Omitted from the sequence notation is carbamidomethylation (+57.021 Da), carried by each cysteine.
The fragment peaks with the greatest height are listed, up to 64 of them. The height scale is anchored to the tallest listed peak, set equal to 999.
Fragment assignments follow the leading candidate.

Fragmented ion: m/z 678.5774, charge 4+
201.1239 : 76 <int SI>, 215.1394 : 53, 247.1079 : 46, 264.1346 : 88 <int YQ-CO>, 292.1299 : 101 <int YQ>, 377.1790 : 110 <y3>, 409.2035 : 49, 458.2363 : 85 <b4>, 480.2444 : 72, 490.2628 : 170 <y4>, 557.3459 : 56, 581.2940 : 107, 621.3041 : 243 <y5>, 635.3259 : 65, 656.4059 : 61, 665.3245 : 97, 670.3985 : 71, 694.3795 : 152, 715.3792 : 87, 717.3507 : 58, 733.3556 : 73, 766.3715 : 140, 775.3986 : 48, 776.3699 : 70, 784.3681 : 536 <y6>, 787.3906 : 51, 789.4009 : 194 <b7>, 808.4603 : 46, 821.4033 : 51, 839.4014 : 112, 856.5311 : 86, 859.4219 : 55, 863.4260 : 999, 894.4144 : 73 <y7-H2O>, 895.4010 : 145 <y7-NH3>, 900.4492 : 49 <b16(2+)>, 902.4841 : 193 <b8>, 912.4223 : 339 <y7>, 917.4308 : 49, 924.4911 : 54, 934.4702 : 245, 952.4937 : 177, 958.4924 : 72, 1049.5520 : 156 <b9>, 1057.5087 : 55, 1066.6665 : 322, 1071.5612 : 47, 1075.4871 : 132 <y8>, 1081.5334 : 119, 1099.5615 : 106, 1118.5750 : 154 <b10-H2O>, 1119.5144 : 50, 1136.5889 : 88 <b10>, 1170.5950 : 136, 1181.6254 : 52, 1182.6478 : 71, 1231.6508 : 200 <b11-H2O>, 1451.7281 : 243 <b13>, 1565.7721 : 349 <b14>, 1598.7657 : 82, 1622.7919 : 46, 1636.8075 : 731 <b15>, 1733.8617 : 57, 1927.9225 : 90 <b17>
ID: RTEAPPHIFSISDNAYQYMLSDR
Confidence: 99%
Modifications: none
Chemical formula: C119H179N33O38S
Calculated mass: 2710.2809 Da
Mass error: -0.2 ppm
Bonds covered: 13 of 22
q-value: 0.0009
Observed mass: 2710.280 Da

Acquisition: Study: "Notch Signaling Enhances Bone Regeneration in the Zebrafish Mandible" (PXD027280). Sample from Danio rerio. The sample: material: regenerating mandible tissue. The protein sample was treated with trypsin for digestion. The instrument used was Q Exactive HF. The software merged each recognised isotope cluster into one peak at charge 1.